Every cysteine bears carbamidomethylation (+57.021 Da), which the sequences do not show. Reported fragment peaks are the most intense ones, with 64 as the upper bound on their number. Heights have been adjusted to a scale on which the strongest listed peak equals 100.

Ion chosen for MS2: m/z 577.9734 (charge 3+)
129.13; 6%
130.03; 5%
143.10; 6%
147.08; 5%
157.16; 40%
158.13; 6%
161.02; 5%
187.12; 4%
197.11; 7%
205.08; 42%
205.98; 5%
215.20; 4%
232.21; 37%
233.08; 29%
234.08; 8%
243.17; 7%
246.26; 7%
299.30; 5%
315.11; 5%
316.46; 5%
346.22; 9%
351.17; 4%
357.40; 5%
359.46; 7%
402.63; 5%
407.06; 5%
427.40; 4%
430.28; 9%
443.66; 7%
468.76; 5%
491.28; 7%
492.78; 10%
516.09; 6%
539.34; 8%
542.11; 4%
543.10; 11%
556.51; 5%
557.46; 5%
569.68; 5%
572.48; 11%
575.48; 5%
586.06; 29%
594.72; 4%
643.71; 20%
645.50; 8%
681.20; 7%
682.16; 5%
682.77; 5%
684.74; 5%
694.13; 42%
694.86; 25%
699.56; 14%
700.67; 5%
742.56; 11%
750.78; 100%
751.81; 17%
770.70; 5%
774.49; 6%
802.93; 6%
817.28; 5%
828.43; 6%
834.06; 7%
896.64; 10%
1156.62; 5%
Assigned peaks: 232.21 [y2]; 699.56 [y6]; 586.06 [y11²⁺]; 643.71 [y12²⁺]; 694.13 [y13²⁺]; 346.22 [b3]; 157.16 [y1-H2O]; 896.64 [y8-NH3]; 430.28 [b4-NH3]; 205.08 [a2]; 750.78 [y14²⁺ or b14²⁺]; 700.67 [y6 iso1]
Sequence: TMLTDSGLTIPVRDGR (99%)
Theoretical neutral mass: 1730.8985 Da
Mass error: -0.1 ppm
Share of listed intensity explained: 49%
Bonds covered: 5 of 15
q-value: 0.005
Source protein: Secondary thiamine-phosphate synthase enzyme (BK022_15570, A0A1S1NYZ0)
Protein positions: 115-130

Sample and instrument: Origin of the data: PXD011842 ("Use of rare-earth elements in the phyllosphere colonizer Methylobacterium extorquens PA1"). The sample was sourced from Methylorubrum extorquens PA1. Recorded for this sample: strain: PA1; material: bacterial cells. Proteins were subjected to digestion with trypsin. Spectra were acquired by HCD fragmentation; the instrument was Orbitrap Fusion. Fragments were measured at unit resolution, so match them within 0.5 m/z.